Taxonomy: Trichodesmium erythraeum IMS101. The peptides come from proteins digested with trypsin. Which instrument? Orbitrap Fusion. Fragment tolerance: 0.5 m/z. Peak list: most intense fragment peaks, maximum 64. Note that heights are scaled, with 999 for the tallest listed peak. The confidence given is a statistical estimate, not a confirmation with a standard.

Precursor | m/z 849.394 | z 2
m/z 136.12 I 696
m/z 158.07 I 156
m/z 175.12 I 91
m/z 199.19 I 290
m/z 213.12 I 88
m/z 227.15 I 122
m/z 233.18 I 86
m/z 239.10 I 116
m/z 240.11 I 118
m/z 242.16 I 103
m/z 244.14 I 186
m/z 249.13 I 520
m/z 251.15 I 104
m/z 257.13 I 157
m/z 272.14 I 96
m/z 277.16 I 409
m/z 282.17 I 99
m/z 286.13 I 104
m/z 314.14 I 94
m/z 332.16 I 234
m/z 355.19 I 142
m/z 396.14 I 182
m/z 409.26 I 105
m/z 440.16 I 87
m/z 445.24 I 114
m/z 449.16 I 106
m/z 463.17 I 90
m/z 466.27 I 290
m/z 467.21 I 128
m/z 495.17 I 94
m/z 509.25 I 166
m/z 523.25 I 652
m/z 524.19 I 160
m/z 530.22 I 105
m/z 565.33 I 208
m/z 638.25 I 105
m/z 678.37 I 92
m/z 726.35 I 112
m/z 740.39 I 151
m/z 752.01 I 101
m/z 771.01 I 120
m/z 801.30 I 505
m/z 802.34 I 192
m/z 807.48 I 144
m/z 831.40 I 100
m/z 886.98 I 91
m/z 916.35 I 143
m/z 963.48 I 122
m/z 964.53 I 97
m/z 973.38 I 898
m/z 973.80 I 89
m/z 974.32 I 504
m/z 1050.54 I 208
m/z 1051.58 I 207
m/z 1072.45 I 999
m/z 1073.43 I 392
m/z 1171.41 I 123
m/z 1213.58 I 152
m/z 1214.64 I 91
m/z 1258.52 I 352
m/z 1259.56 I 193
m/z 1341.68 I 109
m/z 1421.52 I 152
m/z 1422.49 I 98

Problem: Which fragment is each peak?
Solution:
mz,ion
136.12,immonium Y
158.07,y1-NH3
175.12,y1
249.13,a2
272.14,y2-NH3
277.16,b2
440.16,b3
509.25,b4-H2O
523.25,y4
524.19,y4 isotope
638.25,y5
801.30,y6
802.34,y6 isotope
916.35,y7
973.38,y8
1072.45,y9
1073.43,y9 isotope
1171.41,y10
1258.52,y11
1259.56,y11 isotope
1421.52,y12
1422.49,y12 isotope

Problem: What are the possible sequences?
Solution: LYYSVVGDYDSFNR
Reliability: 0.99